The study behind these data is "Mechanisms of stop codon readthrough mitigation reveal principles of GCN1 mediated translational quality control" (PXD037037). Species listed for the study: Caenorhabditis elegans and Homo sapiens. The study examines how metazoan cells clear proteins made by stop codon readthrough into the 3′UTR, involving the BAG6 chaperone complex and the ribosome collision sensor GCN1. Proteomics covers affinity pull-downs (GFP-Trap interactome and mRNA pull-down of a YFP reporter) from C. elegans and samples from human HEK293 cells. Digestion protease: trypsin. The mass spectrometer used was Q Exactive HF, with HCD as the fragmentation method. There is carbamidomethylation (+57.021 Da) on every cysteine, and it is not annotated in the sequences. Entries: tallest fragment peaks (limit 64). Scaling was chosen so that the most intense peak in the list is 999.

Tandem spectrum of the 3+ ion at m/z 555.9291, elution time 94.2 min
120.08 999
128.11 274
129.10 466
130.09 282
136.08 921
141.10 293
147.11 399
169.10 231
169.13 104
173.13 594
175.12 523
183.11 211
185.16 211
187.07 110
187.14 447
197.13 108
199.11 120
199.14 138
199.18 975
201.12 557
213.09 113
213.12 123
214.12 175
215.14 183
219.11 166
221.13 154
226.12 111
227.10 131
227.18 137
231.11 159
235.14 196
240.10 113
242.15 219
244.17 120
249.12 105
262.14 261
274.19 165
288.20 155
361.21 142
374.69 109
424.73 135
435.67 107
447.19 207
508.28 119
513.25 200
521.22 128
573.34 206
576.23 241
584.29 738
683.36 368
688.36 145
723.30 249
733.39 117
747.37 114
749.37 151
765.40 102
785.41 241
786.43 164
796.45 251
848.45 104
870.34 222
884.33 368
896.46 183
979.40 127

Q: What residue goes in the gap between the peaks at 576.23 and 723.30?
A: Measured gap 147.07 versus residue mass 147.07: a match to phenylalanine (F).

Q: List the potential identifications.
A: PAYDEFM(+15.99)IVANSHR (0.99)

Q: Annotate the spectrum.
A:
- 120.08: Imm-F
- 136.08: Imm-Y
- 141.10: a(2)
- 169.10: b(2)
- 175.12: y(1)
- 447.19: b(4)
- 513.25: y(4)
- 576.23: b(5)
- 584.29: y(5)
- 683.36: y(6)
- 723.30: b(6)
- 796.45: y(7)
- 870.34: b(7)

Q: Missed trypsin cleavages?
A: Count: 0.